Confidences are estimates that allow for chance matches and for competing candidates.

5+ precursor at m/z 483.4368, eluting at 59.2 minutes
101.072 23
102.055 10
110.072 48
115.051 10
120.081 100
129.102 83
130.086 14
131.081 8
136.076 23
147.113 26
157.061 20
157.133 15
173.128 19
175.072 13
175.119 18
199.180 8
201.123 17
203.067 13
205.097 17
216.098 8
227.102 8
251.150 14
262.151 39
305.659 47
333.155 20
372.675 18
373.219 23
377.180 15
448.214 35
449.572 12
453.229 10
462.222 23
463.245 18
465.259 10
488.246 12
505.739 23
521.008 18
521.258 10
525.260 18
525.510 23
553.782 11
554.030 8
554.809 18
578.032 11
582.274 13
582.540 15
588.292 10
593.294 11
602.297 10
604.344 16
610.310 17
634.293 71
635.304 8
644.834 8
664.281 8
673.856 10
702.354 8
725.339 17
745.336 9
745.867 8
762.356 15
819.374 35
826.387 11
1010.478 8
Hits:
1. SDLHEVKQEHSISPTDFC[Carbamidomethyl]RK	90%
PTMs: carbamidomethylation on C18
Explained intensity: 43%
Bond coverage: 9 of 19
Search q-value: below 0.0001
Protein: Mitochondrial Rho GTPase 1 (Rhot1, Q8BG51)
Organism: Mus musculus
Neutral mass: 2412.148 Da
Assignments:
101.072 23 [Imm-Q]
102.055 10 [Imm-E]
110.072 48 [Imm-H]
115.051 10 [none]
120.081 100 [Imm-F]
129.102 83 [y1-H2O]
130.086 14 [y1-NH3]
131.081 8 [none]
136.076 23 [none]
147.113 26 [y1]
157.061 20 [none]
157.133 15 [none]
173.128 19 [none]
175.072 13 [a2]
175.119 18 [none]
199.180 8 [none]
201.123 17 [none]
203.067 13 [b2]
205.097 17 [none]
216.098 8 [none]
227.102 8 [none]
251.150 14 [none]
262.151 39 [none]
305.659 47 [y4++]
333.155 20 [none]
372.675 18 [none]
373.219 23 [none]
377.180 15 [none]
448.214 35 [none]
449.572 12 [none]
453.229 10 [none]
462.222 23 [y7++]
463.245 18 [y3]
465.259 10 [none]
488.246 12 [none]
505.739 23 [y8++]
521.008 18 [none]
521.258 10 [none]
525.260 18 [none]
525.510 23 [none]
553.782 11 [none]
554.030 8 [none]
554.809 18 [none]
578.032 11 [none]
582.274 13 [none]
582.540 15 [none]
588.292 10 [none]
593.294 11 [y4-NH3]
602.297 10 [b10++]
604.344 16 [none]
610.310 17 [y4]
634.293 71 [none]
635.304 8 [none]
644.834 8 [none]
664.281 8 [none]
673.856 10 [none]
702.354 8 [b12++]
725.339 17 [y5]
745.336 9 [none]
745.867 8 [b13++]
762.356 15 [none]
819.374 35 [none]
826.387 11 [y6]
1010.478 8 [y8]
Another precursor seems to contribute: FGQWADSR, charge 2, m/z 483.72; its peaks: y1 175.119, b2 205.097, y2 262.151, b3 333.155, y3 377.180, y4 448.214, y5 634.293, y6 762.356, y7 819.374

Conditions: The sample material stems from Mus musculus. The sample: genotype: wild type; material: forebrain; extract: integral membrane fraction (carbonate-extracted); time: adult. Proteins were proteolysed with trypsin.